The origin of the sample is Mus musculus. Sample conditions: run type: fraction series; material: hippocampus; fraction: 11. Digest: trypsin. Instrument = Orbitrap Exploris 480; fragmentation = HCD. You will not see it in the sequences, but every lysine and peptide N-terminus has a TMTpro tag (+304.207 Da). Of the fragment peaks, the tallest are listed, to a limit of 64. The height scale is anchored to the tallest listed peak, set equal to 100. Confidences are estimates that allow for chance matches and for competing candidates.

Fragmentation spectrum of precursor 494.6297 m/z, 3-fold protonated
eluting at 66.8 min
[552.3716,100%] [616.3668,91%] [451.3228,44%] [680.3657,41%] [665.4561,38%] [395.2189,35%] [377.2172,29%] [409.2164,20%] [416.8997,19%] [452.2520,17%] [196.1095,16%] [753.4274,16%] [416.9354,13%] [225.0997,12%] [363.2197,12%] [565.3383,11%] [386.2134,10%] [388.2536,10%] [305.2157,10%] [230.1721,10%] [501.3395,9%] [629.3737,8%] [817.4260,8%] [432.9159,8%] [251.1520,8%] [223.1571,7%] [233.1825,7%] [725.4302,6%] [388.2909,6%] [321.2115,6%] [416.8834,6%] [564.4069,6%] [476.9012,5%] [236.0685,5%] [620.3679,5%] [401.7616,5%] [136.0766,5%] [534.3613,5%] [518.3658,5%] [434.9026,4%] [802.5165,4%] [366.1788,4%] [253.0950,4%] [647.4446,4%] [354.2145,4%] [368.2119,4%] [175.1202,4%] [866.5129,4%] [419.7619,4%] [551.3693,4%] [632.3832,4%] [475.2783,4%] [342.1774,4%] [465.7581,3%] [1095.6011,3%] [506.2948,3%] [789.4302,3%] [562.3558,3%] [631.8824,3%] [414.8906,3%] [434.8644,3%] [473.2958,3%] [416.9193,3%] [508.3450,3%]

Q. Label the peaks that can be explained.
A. y1 +K at 451.32; y2 +T at 552.37; y3 +L at 665.46; y4 +H at 802.52; y4^2 at 401.76; b1 +M(+15.99) at 452.25; b2 +L at 565.34; b3 +D at 680.37; b4 +H at 817.43; b4^2 at 409.22; b5^2 +L at 465.76; y2-H2O at 534.36; y3-H2O at 647.44; b2-CH4SO at 501.34; b3-CH4SO at 616.37; b4-CH4SO at 753.43; b5-CH4SO at 866.51; a4 at 789.43; prec-CH4SO^3 at 473.30; int(LDH) at 366.18; intact tag at 305.22

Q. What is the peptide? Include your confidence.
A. M(+15.99)LDHLTK 99%

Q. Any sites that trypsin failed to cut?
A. No missed sites.

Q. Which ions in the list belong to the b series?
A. b1, b2, b3, b4 and b5.

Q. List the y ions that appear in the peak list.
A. y1, y2, y3 and y4.

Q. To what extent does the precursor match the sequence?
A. Taking 494.6262 as the calculated m/z, the error equals +7.0 ppm.